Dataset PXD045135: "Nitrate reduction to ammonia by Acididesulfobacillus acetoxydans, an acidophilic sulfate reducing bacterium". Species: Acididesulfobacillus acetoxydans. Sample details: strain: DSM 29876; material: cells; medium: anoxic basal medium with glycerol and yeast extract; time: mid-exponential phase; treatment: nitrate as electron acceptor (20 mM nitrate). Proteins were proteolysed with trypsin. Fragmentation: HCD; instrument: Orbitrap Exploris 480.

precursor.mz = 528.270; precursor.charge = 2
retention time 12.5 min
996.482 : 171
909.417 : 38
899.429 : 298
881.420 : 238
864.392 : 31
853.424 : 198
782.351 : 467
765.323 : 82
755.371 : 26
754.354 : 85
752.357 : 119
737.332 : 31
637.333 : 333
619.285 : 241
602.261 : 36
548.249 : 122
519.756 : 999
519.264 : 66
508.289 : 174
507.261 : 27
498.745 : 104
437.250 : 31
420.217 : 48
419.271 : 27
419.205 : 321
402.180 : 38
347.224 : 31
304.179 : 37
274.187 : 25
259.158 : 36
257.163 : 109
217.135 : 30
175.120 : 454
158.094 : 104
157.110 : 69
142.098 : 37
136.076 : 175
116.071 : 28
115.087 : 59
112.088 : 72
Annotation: 175.12 -> y1, 274.19 -> y2, 437.25 -> y3, 508.29 -> y4, 637.33 -> y5, 752.36 -> y6, 899.43 -> y7, 304.18 -> b2, 419.21 -> b3, 548.25 -> b4, 619.29 -> b5, 782.35 -> b6, 881.42 -> b7, 157.11 -> y1-H2O, 158.09 -> y1-NH3, 257.16 -> y2-NH3, 402.18 -> b3-NH3, 602.26 -> b5-NH3, 765.32 -> b6-NH3, 864.39 -> b7-NH3, 754.35 -> a6, 853.42 -> a7, 519.26 -> p-H2O++, 519.76 -> p-NH3++, 112.09 -> imm(R-NH3), 136.08 -> imm(Y)
Possible sequences:
#1 RFDEAYVR: 0.99
Calculated monoisotopic mass: 1054.5196 Da; Backbone bonds with an ion: 7 of 7; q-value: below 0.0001; Measured neutral mass: 1054.525 Da